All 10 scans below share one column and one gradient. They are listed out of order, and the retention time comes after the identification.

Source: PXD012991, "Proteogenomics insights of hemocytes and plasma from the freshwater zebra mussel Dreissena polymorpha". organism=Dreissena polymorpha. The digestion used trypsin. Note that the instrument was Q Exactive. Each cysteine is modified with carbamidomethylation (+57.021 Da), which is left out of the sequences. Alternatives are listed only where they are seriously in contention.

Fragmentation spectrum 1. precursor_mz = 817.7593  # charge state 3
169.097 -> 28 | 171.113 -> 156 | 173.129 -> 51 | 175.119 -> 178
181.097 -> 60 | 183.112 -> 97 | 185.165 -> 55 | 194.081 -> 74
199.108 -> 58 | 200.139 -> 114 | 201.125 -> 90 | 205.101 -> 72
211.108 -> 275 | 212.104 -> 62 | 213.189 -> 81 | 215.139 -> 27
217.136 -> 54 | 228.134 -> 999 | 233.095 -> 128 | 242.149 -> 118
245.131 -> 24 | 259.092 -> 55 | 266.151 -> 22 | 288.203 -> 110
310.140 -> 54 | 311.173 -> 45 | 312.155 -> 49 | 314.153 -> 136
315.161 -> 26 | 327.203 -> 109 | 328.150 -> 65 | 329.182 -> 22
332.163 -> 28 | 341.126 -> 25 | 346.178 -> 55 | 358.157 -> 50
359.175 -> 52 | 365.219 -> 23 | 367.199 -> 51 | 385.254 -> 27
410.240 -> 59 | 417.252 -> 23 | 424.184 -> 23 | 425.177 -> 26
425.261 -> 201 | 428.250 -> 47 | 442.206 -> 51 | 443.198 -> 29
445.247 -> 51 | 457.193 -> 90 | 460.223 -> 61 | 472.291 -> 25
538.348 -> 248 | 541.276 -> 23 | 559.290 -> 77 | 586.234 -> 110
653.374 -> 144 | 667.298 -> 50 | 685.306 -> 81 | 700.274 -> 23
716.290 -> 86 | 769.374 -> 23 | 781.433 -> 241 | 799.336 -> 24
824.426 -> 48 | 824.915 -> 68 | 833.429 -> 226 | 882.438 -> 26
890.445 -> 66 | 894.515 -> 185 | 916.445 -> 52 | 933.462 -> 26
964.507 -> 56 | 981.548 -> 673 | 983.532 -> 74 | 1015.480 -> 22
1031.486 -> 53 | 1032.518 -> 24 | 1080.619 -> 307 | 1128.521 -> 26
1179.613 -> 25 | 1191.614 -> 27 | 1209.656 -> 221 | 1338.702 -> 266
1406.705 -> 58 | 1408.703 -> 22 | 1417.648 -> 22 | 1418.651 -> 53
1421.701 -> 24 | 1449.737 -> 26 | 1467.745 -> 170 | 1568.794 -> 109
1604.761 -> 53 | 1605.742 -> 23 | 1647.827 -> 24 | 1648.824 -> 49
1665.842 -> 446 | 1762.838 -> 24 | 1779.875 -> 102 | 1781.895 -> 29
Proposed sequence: VQVTMLNPTEEEVSLQDIHLR (near certain, 99%)
Marked peaks: 228.134: b2, 981.548: y8, 1665.842: y14, 1080.619: y9, 211.108: b2-NH3, 1338.702: y11, 538.348: y4, 781.433: y6, 833.429: y14^2+, 1209.656: y10, 425.261: y3, 894.515: y7, 175.119: y1, 1467.745: y12, 653.374: y5, 314.153: internal VTM-H2O, 233.095: internal TM, 200.139: a2, 586.234: internal PTEEE, 288.203: y2, 1568.794: y13, 327.203: b3, 1779.875: y15, 183.112: internal VT-H2O, 201.125: internal VT, 457.193: internal PTEE, 685.306: internal PTEEEV, 559.290: b5, 205.101: internal TM-CO, 824.915: y14-NH3^2+, 890.445: y15^2+, 328.150: internal PTE, 212.104: internal NP, 460.223: internal QVTM, 181.097: internal PT-H2O, 410.240: b4-H2O, 199.108: internal PT, 346.178: internal TML, 259.092: internal EE, 217.136: internal ML-CO, 310.140: internal PTE-H2O, 359.175: internal MLN, 173.129: internal VT-CO, 445.247: internal VTML, 1648.824: y14-NH3, 824.426: y14-H2O^2+, 428.250: b4, 311.173: internal QVT-H2O, 332.163: internal VTM, 1449.737: y12-H2O, 1647.827: y14-H2O, 245.131: internal ML, 541.276: b5-H2O, 329.182: internal QVT
Looks chimeric with: GIAFPTCVSVNNCICHFSPLR [z=3] - 171.113: b2, 242.149: b3, 385.254: y3, 472.291: y4, 916.445: y7, 1032.518: b10, 1417.648: y11
Recorded at 74.7 min

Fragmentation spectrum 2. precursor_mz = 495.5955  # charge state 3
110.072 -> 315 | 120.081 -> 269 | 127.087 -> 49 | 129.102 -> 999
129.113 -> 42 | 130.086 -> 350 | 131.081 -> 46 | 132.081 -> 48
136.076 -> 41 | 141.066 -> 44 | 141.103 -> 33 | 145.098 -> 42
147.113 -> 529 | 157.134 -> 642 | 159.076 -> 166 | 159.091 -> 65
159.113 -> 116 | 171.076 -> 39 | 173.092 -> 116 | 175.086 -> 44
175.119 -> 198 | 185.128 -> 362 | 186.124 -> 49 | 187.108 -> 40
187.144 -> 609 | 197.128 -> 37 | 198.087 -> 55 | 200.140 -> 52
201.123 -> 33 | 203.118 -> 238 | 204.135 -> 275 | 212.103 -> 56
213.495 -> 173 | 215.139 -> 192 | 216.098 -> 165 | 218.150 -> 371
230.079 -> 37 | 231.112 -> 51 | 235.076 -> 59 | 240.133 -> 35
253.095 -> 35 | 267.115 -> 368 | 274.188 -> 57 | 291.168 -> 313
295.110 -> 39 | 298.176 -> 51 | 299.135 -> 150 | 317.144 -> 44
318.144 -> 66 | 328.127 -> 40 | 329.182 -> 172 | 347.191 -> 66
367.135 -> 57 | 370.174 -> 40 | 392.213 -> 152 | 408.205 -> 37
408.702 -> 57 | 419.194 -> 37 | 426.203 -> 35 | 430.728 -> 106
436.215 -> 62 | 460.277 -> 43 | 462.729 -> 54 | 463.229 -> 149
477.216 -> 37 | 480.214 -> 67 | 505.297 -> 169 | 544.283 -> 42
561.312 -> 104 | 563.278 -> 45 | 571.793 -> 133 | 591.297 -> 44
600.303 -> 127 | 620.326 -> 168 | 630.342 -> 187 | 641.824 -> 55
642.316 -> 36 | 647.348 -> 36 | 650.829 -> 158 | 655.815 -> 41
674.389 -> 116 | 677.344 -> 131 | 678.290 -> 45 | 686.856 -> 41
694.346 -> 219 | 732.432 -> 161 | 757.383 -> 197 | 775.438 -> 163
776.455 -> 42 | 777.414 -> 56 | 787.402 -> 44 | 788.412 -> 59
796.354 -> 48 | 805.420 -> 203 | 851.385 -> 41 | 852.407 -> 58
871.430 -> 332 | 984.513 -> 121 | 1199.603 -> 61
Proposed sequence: IATGGTINHDLTSGK (near certain, 99%)
Marked peaks: 129.102: y1-H2O, 157.134: a2, 147.113: y1, 185.128: b2, 130.086: y1-NH3, 871.430: y8, 110.072: imm. H, 291.168: y3, 204.135: y2, 757.383: y7, 329.182: internal TIN, 505.297: y5, 620.326: y6, 216.098: internal TGG, 650.829: y13^2+, 392.213: y4, 571.793: y11^2+, 677.344: y14-H2O^2+, 600.303: y12^2+, 984.513: y9, 436.215: y8^2+, 1199.603: y12, 367.135: internal NHD, 198.087: internal TGG-H2O, 641.824: y13-H2O^2+, 186.124: y2-H2O, 563.278: y11-NH3^2+, 317.144: internal TGGT, 591.297: y12-H2O^2+, 187.108: y2-NH3, 642.316: y13-NH3^2+
Recorded at 30.1 min

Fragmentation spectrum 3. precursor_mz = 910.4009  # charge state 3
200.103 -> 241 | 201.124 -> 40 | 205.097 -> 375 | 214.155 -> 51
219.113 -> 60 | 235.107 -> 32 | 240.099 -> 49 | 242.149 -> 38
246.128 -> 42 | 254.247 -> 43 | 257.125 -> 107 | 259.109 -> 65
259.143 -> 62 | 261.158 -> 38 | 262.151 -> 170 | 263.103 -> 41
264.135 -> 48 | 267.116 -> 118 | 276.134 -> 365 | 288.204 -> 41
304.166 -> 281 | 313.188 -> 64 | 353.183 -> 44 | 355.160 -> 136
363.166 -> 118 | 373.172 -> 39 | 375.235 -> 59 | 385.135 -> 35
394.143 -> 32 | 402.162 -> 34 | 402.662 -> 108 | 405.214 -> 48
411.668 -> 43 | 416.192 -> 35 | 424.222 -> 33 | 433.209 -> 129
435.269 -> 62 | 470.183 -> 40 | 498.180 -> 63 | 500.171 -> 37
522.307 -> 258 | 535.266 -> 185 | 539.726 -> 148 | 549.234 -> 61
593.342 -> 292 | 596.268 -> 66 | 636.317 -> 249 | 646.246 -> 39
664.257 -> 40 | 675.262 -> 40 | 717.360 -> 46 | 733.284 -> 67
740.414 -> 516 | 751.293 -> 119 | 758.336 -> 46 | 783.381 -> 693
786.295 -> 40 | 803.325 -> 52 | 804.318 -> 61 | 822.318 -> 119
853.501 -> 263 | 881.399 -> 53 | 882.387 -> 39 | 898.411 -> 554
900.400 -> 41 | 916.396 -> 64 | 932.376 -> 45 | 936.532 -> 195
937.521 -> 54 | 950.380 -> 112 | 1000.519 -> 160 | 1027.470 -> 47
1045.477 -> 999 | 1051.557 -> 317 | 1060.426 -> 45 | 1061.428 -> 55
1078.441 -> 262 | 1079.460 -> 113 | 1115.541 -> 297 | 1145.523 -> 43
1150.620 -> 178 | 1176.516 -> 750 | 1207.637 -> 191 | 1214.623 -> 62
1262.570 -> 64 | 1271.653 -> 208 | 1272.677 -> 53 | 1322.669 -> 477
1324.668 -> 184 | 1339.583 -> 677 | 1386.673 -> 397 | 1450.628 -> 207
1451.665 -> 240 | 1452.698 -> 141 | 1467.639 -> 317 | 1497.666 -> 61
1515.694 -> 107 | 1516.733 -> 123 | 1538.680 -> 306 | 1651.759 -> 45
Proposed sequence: FQSADDSAQQLAQYMFDFTCLSR (near certain, 99%)
Marked peaks: 1045.477: y8, 1176.516: y9, 783.381: y6, 1339.583: y10, 898.411: y7, 276.134: b2, 1467.639: y11, 1538.680: y12, 1078.441: b10, 636.317: y5, 200.103: internal AQ, 1450.628: y11-NH3, 535.266: y4, 262.151: y2, 822.318: b8, 751.293: b7, 363.166: b3, 950.380: b9, 257.125: internal QQ, 733.284: b7-H2O, 259.109: b2-NH3, 1262.570: b12, 313.188: internal QLA, 804.318: b8-H2O, 549.234: b5, 375.235: y3, 1061.428: b10-NH3, 214.155: internal QL-CO, 1027.470: y8-H2O, 1060.426: b10-H2O, 1651.759: y13, 932.376: b9-H2O, 263.103: internal FD, 664.257: b6, 201.124: internal LS, 646.246: b6-H2O, 242.149: internal QL, 416.192: b4-H2O, 402.162: internal QSAD, 394.143: internal MFD, 235.107: internal FD-CO
Recorded at 89.4 min

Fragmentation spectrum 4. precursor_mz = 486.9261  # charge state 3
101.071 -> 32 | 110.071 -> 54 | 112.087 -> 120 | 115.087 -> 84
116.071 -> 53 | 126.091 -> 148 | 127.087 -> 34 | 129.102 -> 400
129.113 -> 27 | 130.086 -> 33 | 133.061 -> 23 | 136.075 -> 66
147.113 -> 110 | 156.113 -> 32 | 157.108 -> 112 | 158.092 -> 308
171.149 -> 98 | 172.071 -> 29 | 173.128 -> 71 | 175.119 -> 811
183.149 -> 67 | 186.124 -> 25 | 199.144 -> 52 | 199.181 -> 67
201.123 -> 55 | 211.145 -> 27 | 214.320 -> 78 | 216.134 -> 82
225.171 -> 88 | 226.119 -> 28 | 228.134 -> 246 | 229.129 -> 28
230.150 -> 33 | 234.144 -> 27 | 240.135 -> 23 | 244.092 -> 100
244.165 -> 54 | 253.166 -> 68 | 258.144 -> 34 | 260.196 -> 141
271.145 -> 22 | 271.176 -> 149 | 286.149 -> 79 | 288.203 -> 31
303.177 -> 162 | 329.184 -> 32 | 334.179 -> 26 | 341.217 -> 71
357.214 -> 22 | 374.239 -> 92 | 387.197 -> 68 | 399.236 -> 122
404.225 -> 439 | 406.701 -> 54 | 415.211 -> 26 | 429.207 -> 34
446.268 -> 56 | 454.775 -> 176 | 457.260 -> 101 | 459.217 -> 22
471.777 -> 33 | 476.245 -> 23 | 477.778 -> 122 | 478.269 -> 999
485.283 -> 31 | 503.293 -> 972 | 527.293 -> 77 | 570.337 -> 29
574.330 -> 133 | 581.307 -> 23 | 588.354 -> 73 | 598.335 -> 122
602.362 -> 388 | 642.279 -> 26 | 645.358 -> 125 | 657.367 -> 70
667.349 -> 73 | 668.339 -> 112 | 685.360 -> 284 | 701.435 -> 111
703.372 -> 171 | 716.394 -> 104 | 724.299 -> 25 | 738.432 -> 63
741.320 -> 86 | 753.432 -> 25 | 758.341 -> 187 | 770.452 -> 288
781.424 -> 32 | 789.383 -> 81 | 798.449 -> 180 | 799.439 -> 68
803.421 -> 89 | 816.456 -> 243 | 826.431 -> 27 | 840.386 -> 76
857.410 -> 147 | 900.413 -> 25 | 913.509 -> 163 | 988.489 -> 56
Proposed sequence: SKDQQGNVVVTGAR (near certain, 98%)
Marked peaks: 503.293: y5, 175.119: y1, 404.225: y4, 602.362: y6, 158.092: y1-NH3, 758.341: b7, 798.449: y8-NH3, 303.177: y3, 857.410: b8, 399.236: y8-H2O^2+, 112.087: imm. R-NH3, 157.108: y1-H2O, 701.435: y7, 741.320: b7-NH3, 216.134: b2, 286.149: y3-NH3, 840.386: b8-NH3, 387.197: y4-NH3, 429.207: b8^2+, 258.144: internal VTG, 101.071: imm. Q, 329.184: internal VTGA, 485.283: y5-H2O, 229.129: y2-NH3, 129.113: imm. R, 240.135: internal VTG-H2O, 357.214: internal VVTG, 459.217: b4
Recorded at 18.7 min

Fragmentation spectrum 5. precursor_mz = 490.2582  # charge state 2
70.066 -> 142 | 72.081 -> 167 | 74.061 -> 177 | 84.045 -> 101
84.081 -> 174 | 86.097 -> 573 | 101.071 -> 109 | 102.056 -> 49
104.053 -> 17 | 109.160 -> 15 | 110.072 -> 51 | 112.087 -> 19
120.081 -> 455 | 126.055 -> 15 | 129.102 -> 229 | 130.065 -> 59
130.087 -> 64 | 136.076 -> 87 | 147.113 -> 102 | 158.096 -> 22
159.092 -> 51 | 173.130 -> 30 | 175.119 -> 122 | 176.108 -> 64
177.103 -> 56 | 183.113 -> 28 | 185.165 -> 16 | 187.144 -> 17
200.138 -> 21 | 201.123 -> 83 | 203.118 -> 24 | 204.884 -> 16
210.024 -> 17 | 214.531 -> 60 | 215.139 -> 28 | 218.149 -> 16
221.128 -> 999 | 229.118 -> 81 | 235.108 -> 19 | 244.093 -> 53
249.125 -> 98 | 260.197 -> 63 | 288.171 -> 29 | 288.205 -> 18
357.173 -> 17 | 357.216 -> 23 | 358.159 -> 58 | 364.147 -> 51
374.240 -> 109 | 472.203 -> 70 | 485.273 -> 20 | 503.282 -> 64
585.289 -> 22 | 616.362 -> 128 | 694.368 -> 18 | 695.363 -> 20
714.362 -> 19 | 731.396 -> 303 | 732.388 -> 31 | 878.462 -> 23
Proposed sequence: TFDLENLK (near certain, 99%)
Marked peaks: 221.128: a2, 86.097: imm. L/I, 120.081: imm. F, 731.396: y6, 129.102: y1-H2O, 74.061: a1, 84.081: imm. K-NH3, 616.362: y5, 374.240: y3, 147.113: y1, 84.045: imm. E-H2O, 249.125: b2, 201.123: internal DL-CO, 229.118: internal DL, 472.203: internal DLEN, 503.282: y4, 130.087: y1-NH3, 260.197: y2, 358.159: internal DLE, 244.093: internal EN, 364.147: b3, 102.056: imm. E, 878.462: y7, 357.216: y3-NH3, 485.273: y4-H2O, 714.362: y6-NH3
Recorded at 58.7 min

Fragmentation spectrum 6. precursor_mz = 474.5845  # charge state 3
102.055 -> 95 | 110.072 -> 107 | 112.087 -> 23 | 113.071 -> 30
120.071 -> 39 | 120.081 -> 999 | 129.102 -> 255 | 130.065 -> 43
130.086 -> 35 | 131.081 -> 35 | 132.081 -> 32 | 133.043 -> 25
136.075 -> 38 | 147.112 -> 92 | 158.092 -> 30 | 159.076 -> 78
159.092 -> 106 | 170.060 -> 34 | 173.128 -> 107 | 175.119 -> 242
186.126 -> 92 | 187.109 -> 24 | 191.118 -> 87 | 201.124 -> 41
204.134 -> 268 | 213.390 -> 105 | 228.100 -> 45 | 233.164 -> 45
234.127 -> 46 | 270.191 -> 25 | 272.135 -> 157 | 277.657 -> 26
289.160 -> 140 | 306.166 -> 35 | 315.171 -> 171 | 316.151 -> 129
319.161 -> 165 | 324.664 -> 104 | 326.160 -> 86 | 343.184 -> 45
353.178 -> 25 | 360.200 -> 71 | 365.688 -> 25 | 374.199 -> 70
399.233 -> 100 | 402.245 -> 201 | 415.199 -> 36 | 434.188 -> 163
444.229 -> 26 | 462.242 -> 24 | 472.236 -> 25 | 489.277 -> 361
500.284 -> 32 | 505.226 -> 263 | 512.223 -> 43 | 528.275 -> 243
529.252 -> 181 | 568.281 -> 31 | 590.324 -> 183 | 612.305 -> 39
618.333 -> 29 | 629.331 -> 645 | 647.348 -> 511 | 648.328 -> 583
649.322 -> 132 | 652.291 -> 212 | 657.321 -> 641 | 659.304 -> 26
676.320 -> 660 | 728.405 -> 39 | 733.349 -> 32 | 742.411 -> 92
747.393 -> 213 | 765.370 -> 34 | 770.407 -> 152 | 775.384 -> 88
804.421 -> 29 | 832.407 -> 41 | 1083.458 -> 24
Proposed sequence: WREGFVGTSLNR (very likely, 90%)
Marked peaks: 120.081: imm. F, 676.320: b5, 629.331: y6-H2O, 648.328: a5, 647.348: y6, 489.277: y4, 175.119: y1, 747.393: a6, 402.245: y3, 590.324: y5, 529.252: b4, 315.171: y6-H2O^2+, 272.135: y2-NH3, 289.160: y2, 173.128: internal SL-CO, 159.092: imm. W, 102.055: imm. E, 775.384: b6, 326.160: b2-NH3, 159.076: internal GT, 343.184: b2, 512.223: b4-NH3, 201.124: internal SL, 832.407: b7, 728.405: y7-H2O, 131.081: internal GT-CO, 158.092: y1-NH3, 618.333: y11^2+, 444.229: a3, 472.236: b3, 112.087: imm. R-NH3
Looks chimeric with: RIEEELFADDGK [z=3] - 147.112: y1, 204.134: y2, 270.191: b2, 319.161: y3, 399.233: b3, 434.188: y4, 505.226: y5, 528.275: b4, 652.291: y6, 657.321: b5, 770.407: b6
Recorded at 44.8 min

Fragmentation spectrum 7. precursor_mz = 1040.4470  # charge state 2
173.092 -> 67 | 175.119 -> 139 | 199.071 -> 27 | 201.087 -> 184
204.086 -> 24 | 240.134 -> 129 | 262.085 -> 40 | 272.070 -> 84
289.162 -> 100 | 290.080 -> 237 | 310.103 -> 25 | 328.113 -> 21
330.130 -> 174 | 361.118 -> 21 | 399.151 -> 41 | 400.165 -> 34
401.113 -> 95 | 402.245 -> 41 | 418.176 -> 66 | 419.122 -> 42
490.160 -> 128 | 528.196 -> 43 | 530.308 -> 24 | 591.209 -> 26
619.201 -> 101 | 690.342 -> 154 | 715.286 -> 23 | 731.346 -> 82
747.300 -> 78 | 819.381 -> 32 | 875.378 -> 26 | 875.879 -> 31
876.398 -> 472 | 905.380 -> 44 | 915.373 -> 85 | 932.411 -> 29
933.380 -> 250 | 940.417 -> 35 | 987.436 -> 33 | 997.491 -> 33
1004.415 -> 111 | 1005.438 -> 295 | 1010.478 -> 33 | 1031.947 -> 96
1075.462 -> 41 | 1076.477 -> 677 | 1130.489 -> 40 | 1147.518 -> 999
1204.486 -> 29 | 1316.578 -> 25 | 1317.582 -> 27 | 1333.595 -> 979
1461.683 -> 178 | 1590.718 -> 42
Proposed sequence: AEECEKWAAEGECQINR (near certain, 99%)
Marked peaks: 1147.518: y10, 1333.595: y11, 1076.477: y9, 876.398: y7, 1005.438: y8, 933.380: b7, 290.080: internal EC, 201.087: b2, 1461.683: y12, 330.130: b3, 690.342: y5, 175.119: y1, 490.160: b4, 1004.415: b8, 619.201: b5, 289.162: y2, 1031.947: parent-NH3^2+, 401.113: internal EEC-H2O, 915.373: b7-H2O, 272.070: internal EC-H2O, 731.346: y12^2+, 747.300: b6, 173.092: a2, 418.176: internal CEK, 905.380: a7, 1590.718: y13, 419.122: internal EEC, 1075.462: b9, 402.245: y3, 1130.489: y10-NH3, 262.085: internal EC-CO, 940.417: y15^2+, 400.165: internal CEK-H2O, 987.436: y8-H2O, 819.381: y6, 875.879: y14^2+, 1204.486: b10, 1317.582: y11-NH3 M+1, 591.209: a5, 1316.578: y11-NH3, 530.308: y4
Recorded at 39.5 min

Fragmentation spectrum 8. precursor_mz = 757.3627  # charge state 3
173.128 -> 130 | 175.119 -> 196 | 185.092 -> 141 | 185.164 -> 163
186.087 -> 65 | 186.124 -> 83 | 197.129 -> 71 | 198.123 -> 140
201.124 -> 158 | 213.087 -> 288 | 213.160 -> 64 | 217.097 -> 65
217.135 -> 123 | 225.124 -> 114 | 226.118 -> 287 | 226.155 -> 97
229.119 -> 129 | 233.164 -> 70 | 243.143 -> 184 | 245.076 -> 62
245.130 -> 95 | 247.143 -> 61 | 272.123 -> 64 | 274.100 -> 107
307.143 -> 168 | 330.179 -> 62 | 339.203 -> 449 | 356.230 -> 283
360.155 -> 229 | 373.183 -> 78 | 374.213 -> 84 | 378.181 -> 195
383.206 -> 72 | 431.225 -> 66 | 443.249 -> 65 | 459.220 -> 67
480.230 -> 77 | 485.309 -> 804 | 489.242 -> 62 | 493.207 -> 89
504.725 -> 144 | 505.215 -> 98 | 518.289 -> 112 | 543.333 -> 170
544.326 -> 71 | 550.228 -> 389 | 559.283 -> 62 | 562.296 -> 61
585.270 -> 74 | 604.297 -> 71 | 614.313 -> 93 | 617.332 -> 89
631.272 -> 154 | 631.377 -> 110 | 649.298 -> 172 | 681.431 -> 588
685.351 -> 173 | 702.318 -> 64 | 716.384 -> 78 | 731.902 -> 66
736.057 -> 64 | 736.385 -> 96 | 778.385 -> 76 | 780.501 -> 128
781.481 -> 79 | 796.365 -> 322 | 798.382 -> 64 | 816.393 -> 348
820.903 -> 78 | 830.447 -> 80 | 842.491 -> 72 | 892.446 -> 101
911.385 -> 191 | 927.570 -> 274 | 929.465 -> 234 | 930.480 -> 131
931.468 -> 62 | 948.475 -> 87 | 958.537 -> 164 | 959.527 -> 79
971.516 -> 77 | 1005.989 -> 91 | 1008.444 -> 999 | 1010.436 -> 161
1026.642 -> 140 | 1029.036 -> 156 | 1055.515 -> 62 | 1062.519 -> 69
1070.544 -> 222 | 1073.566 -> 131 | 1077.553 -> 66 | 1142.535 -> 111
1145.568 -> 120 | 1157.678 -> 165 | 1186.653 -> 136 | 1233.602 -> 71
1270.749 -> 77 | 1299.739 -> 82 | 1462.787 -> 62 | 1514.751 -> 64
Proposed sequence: GKLDEAAMIFSVPDFVGDACK (near certain, 99%)
Marked peaks: 1008.444: y9, 550.228: y5, 816.393: b8, 796.365: y7, 360.155: internal PDF, 378.181: y3, 911.385: y8, 685.351: b7, 649.298: y6, 307.143: y2, 631.272: internal PDFVGD, 504.725: y9^2+, 1145.568: b11-H2O, 614.313: b6, 493.207: y4, 186.124: b2, 459.220: internal VPDF, 431.225: internal FSVP, 798.382: b8-H2O, 272.123: internal EAA
Recorded at 80.1 min

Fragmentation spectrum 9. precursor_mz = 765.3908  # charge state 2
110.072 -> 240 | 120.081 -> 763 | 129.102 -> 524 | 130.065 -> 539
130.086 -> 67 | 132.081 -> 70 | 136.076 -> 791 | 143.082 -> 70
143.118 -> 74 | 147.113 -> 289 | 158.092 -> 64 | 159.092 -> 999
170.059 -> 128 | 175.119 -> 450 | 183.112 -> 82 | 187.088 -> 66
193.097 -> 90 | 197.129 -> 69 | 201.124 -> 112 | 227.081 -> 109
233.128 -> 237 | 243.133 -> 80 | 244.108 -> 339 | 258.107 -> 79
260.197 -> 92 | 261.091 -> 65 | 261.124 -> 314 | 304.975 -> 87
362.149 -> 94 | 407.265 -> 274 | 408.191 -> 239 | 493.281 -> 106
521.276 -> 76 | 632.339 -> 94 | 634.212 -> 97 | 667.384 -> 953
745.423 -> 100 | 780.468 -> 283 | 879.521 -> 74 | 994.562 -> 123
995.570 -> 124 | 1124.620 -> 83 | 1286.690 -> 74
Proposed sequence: WGYEDVLPYFLK (near certain, 99%)
Marked peaks: 159.092: imm. W, 667.384: y5, 136.076: imm. Y, 120.081: imm. F, 129.102: y1-H2O, 244.108: b2, 261.124: internal PY, 147.113: y1, 780.468: y6, 407.265: y3, 408.191: internal PYF, 233.128: internal PY-CO, 995.570: y8 M+1, 994.562: y8, 260.197: y2, 521.276: internal LPYF, 130.086: y1-NH3
Recorded at 86.9 min

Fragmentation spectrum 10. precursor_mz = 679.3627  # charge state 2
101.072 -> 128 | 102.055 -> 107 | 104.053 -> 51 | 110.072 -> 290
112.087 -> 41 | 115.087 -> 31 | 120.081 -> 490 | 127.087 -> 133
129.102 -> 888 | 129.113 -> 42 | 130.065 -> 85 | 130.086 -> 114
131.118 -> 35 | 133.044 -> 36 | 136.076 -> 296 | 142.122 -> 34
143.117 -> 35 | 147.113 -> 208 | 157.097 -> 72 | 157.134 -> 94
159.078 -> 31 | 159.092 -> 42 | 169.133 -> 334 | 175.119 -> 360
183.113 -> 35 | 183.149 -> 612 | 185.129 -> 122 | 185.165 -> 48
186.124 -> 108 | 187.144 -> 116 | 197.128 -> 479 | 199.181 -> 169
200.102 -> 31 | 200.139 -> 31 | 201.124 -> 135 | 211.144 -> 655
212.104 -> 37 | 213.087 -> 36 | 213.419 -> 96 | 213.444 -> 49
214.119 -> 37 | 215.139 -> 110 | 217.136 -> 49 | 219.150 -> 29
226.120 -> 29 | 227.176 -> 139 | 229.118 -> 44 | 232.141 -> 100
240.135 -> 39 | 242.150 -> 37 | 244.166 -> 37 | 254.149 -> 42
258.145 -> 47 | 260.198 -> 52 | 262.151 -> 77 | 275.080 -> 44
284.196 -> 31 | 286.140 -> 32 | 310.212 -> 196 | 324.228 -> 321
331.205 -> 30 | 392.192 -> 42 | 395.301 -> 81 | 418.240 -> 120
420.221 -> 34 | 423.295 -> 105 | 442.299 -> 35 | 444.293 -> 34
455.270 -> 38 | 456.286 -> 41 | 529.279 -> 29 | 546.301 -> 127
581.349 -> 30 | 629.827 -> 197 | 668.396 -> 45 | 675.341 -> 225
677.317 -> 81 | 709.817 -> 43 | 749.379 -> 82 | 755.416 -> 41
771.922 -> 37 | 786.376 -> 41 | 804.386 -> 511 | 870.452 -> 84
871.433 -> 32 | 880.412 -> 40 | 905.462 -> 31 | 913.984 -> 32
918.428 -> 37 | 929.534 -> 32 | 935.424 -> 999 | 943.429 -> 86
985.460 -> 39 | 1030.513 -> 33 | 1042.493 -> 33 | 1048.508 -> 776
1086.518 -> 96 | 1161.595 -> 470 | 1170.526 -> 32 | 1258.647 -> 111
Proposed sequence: VPLLMEEQGVSR (near certain, 99%)
Marked peaks: 935.424: y8, 1048.508: y9, 804.386: y7, 197.128: b2, 1161.595: y10, 175.119: y1, 169.133: a2, 324.228: internal PLL, 675.341: y6, 629.827: y11^2+, 310.212: b3, 101.072: imm. Q, 546.301: y5, 418.240: y4, 1258.647: y11, 102.055: imm. E, 423.295: b4, 395.301: a4, 262.151: y2, 104.053: imm. M, 129.113: imm. R, 786.376: y7-H2O, 112.087: imm. R-NH3, 455.270: internal PLLM, 529.279: y5-NH3
Recorded at 56.4 min